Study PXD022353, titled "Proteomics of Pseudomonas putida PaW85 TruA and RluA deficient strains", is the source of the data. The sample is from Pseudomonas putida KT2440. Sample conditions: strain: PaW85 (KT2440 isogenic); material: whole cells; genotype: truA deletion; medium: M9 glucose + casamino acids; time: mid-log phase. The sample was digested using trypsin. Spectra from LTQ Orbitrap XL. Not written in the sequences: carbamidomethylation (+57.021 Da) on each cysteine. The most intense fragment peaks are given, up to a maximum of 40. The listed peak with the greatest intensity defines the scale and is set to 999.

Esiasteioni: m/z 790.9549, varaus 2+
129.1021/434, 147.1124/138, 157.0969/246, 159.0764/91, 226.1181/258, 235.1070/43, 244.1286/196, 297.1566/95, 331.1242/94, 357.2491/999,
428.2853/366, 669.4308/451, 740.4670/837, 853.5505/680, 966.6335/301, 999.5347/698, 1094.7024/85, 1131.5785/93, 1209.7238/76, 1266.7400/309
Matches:
- GVSAGDQLIAGALAPIK | 99%
Modified residues: none
Molecular formula: C70H121N19O22
Precursor mass error: +1.2 ppm
Order taken from the database: G1-V2, D6-Q7, G11-L13, P15-I16
Peak labels: {"147.1124": "y1 +K", "357.2491": "y3 +PI", "428.2853": "y4 +A", "669.4308": "y7 +GAL", "740.4670": "y8 +A", "853.5505": "y9 +I", "966.6335": "y10 +L", "1209.7238": "y12 +DQ", "1266.7400": "y13 +G", "157.0969": "b2 +GV", "244.1286": "b3 +S", "226.1181": "b3-H2O", "297.1566": "b4-H2O", "129.1021": "a2", "159.0764": "internal SA", "331.1242": "internal SAGD"}